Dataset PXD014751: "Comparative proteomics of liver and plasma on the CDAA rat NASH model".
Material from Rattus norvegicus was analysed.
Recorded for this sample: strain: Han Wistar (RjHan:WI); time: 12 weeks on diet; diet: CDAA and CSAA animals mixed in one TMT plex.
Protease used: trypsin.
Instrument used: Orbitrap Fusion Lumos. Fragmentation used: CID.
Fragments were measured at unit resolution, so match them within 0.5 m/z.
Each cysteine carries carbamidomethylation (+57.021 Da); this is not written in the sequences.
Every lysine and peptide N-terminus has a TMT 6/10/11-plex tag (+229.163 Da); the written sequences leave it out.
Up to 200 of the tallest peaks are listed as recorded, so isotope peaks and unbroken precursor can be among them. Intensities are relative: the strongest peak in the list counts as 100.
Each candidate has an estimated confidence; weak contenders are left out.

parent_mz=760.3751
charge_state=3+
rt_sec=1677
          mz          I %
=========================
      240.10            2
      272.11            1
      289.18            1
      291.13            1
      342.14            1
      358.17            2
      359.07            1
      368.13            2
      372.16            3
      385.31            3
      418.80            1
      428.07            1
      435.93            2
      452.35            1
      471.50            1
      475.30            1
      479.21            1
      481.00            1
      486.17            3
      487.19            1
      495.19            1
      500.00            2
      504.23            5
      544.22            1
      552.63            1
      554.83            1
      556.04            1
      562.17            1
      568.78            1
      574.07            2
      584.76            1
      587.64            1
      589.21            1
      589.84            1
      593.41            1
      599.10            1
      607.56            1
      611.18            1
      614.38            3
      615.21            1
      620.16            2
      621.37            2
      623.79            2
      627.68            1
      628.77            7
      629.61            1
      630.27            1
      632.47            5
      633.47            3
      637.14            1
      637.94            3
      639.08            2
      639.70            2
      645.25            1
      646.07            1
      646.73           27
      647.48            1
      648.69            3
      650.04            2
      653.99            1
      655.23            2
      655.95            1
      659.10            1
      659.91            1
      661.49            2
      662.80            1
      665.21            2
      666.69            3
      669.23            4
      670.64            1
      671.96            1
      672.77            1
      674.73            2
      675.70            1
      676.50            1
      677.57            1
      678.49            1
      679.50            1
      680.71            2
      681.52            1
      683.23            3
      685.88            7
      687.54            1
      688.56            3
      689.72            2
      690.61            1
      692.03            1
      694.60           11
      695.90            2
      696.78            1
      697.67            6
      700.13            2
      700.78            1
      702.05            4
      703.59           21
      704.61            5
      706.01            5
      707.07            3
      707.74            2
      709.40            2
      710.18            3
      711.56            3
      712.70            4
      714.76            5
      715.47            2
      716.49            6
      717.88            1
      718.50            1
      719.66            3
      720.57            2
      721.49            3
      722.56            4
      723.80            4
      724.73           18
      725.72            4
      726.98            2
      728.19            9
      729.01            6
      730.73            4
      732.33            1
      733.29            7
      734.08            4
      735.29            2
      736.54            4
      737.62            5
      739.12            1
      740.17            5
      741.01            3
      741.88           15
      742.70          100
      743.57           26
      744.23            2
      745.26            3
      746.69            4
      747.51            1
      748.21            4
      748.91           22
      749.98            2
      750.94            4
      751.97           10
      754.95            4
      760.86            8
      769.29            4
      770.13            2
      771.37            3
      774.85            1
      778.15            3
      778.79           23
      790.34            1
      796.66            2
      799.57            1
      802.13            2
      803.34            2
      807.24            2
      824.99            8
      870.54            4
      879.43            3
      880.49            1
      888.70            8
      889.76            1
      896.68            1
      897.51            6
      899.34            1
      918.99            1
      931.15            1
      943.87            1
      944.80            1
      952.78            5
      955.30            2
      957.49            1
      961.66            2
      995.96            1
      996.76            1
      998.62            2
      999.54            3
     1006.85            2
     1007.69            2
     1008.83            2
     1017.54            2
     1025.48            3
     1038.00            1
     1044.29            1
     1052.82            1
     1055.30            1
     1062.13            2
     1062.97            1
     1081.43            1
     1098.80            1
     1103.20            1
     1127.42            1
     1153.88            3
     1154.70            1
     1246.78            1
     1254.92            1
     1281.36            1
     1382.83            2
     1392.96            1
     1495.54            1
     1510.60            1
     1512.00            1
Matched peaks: 504.23: y4, 1025.48: y8, 961.66: y15 2+, 742.70: b4, 870.54: b5 +Q, 998.62: b6 +Q, 1382.83: b9 +QQQ, 888.70: b12 2+ or y14-H2O 2+, 743.57: b4 isotope
Shortlist:
1. QQQQQQQQQQHQQSNR - near certain, 99%
Monoisotopic mass: 2278.1114 Da; Mass error: -3.5 ppm; Bonds covered: 7 of 15; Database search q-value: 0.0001; Precursor neutral mass: 2278.103 Da